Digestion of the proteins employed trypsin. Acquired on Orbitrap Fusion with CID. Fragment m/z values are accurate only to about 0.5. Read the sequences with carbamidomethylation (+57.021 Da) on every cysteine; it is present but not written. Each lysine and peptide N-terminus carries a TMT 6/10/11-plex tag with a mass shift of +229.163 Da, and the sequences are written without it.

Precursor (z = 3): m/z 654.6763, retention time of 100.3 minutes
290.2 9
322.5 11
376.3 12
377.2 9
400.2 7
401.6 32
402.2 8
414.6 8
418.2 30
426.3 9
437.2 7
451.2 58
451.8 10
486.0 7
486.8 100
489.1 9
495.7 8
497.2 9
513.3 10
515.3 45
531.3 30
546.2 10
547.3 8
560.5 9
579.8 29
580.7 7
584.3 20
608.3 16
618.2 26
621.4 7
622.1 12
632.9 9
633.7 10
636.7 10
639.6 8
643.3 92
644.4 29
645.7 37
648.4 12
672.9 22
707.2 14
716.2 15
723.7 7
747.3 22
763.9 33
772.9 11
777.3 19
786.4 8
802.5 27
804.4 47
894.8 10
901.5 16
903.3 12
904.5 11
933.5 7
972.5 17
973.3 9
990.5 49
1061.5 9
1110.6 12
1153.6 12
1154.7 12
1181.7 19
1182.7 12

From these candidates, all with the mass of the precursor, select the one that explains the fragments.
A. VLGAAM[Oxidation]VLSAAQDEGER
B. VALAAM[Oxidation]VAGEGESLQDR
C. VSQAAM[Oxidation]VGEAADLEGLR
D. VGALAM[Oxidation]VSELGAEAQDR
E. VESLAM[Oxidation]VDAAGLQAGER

It is B, VALAAM[Oxidation]VAGEGESLQDR.

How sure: 99%
Fragment annotation:
m/z 290.2: y2+
m/z 418.2: y3+
m/z 486.8: b8++
m/z 495.7: y9++
m/z 513.3: b3+
m/z 515.3: b9++
m/z 531.3: y4+ or y10++
m/z 579.8: b10++
m/z 584.3: b4+
m/z 608.3: b11++
m/z 618.2: y5+
m/z 672.9: b12++
m/z 716.2: b13++ or y14-H2O++
m/z 747.3: y6+
m/z 763.9: b14-H2O++
m/z 772.9: b14++ or y15-H2O++
m/z 786.4: y7-H2O+
m/z 802.5: b6+
m/z 804.4: y7+
m/z 894.8: b16++
m/z 901.5: b7+
m/z 933.5: y8+
m/z 972.5: b8+
m/z 973.3: b8+ iso1
m/z 990.5: y9+
m/z 1061.5: y10+